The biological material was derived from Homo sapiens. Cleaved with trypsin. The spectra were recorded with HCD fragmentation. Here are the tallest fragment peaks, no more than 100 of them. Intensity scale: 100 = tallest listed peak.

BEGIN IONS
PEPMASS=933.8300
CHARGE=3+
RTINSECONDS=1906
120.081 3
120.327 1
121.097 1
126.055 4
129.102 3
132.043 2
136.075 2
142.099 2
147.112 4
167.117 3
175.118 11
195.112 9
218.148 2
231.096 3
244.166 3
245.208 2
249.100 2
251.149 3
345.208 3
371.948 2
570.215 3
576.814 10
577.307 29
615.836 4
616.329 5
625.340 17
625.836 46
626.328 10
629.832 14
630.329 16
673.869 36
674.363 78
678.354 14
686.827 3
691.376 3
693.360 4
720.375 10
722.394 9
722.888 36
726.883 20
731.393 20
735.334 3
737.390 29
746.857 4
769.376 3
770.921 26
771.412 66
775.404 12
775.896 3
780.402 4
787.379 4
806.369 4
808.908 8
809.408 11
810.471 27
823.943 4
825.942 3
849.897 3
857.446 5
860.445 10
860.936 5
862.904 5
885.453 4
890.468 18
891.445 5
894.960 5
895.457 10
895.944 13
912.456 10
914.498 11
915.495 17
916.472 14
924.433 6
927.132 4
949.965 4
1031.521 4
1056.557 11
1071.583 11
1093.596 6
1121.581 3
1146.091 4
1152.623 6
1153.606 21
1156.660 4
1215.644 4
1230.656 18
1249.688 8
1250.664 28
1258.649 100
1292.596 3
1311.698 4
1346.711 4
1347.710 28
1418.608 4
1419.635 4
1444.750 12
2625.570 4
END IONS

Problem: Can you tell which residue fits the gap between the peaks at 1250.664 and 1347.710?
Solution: That is a gap of 97.046, so it matches proline (P) (residue mass 97.053).

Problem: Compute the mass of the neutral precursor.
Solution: Applying (m/z − 1.00728) × 3 yields 2798.468 Da.

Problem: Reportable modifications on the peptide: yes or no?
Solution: Yes, report deamidation on Q19.

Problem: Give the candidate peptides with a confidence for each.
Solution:
* TEEQGIPRPLHPPPPPPVQ[Deamidated]PPQHPR, probability 0.90

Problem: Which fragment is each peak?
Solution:
167.117 PP-CO internal
175.118 y1
195.112 PP internal
231.096 b2
251.149 LH internal
577.307 y10²⁺
625.836 y11²⁺
629.832 b11²⁺
630.329 b11²⁺ isotope
674.363 y12²⁺
678.354 b12²⁺
722.888 y13²⁺
726.883 b13²⁺
731.393 y6
771.412 y14²⁺
775.404 b14²⁺
823.943 b15²⁺
860.445 y7
1056.557 y9
1071.583 y19²⁺
1093.596 a10
1121.581 b10
1153.606 y10
1156.660 y21²⁺
1230.656 a11
1250.664 y11
1258.649 b11
1347.710 y12
1444.750 y13

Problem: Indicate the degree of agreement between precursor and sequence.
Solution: Theory gives m/z 933.8278; the error is then +2.3 ppm.

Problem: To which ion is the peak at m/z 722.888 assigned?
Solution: The annotation at m/z 722.888 is y13²⁺, which stands for the last 13 residues (PPPPPVQPPQHPR), charge 2+.

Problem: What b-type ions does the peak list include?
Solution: b2, b10, b11, b12, b13, b14 and b15.